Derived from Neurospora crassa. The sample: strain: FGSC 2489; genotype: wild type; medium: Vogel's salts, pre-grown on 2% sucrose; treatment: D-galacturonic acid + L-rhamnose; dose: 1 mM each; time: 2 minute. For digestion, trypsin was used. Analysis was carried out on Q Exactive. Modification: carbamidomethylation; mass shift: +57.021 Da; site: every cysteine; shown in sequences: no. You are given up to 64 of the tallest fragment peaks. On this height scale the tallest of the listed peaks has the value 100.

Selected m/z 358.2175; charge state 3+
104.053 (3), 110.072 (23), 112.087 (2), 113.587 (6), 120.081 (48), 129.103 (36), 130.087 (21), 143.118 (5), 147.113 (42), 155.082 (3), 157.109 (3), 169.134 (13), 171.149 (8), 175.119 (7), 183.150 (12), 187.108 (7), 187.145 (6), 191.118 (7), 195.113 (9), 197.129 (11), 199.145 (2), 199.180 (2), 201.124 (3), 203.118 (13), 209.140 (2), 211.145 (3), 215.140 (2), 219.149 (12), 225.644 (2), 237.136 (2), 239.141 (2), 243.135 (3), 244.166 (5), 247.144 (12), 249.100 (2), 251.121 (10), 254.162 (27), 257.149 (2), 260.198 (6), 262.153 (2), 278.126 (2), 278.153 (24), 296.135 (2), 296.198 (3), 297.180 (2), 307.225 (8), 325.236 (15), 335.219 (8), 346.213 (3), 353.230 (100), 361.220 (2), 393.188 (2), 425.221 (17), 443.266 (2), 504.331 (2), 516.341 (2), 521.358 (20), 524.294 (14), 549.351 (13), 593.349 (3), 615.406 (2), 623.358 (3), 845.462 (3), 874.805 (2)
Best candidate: RPVPVVFMK (firm)
PTMs: none
Molecular formula: C51H85N13O10S
Calculated monoisotopic mass: 1071.6263 Da
Matched intensity: 72%
Bonds covered: 7 of 8
Source protein: Ribosomal L1 domain-containing protein 1 (NCU11321, A7UWT0)
Protein positions: 178-186
Observed mass: 1071.631 Da
Stretches of unproven order: R1-P2
Peak annotations: {"104.053": "imm. M", "112.087": "imm. R-NH3", "120.081": "imm. F", "129.103": "y1-H2O+", "130.087": "y1-NH3+", "147.113": "y1+", "169.134": "int(PV-CO)", "171.149": "int(VV-CO)", "197.129": "int(PV)", "199.145": "int(VV)", "219.149": "int(VF-CO)", "225.644": "b4++", "237.136": "b2-NH3+", "247.144": "int(VF)", "254.162": "b2+", "278.153": "y2+", "296.198": "int(VPV)", "325.236": "a3+", "335.219": "b3-H2O+", "346.213": "int(VVF)", "353.230": "b3+", "425.221": "y3+", "443.266": "int(PVVF)", "521.358": "a5+", "524.294": "y4+", "549.351": "b5+", "623.358": "y5+"}